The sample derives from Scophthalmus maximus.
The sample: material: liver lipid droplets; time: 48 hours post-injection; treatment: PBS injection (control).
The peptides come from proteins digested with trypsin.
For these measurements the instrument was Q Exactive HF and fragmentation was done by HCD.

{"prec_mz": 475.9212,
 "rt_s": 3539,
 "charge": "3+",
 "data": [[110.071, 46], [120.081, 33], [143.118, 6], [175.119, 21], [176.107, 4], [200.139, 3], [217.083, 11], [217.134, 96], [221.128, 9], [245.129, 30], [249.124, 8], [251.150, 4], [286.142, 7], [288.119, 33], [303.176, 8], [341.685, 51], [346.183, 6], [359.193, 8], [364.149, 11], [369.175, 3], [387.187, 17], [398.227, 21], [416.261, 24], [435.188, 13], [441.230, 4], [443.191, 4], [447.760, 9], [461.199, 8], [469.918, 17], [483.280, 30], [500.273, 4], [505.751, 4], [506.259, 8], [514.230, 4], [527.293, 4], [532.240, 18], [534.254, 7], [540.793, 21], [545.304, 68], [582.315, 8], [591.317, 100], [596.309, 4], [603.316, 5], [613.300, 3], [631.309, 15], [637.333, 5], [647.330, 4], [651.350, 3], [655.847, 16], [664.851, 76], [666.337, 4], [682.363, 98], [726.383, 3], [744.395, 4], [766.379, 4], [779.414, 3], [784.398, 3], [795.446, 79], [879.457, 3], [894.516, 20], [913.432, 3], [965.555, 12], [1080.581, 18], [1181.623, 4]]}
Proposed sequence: PFTDAVLHEIQR
P(correct): 99%
PTMs: none; Formula: C64H100N18O19; Calculated monoisotopic mass: 1424.7412 Da; Precursor mass error: +0.4 ppm; Share of listed intensity explained: 93%; Specificity: one end was not made by the enzyme; Residues whose order the peaks leave open: none
Identified fragments: y1 +R (175.119); y2 +Q (303.176); y3 +I (416.261); y4 +E (545.304); y5 +H (682.363); y5^2+ (341.685); y6 +L (795.446); y6^2+ (398.227); y7 +V (894.516); y7^2+ (447.760); y8 +A (965.555); y8^2+ (483.280); y9 +D (1080.581); y9^2+ (540.793); y10 +T (1181.623); y10^2+ (591.317); y11^2+ +F (664.851); b2 +PF (245.129); b4 +TD (461.199); b5 +A (532.240); b6 +V (631.309); b7 +L (744.395); b8^2+ +H (441.230); b9^2+ +E (505.751); y4-H2O (527.293); y10-H2O^2+ (582.315); y11-H2O^2+ (655.847); b4-H2O (443.191); b5-H2O (514.230); b6-H2O (613.300); b7-H2O (726.383); a2 (217.134); a6 (603.316); precursor-H2O^3+ (469.918); internal-TD (217.083); internal-FT-CO (221.128); internal-FT (249.124); internal-LH (251.150); internal-DAV (286.142); internal-TDA (288.119); internal-FTD (364.149); internal-TDAV (387.187); internal-FTDA (435.188); immonium H (110.071); immonium F (120.081)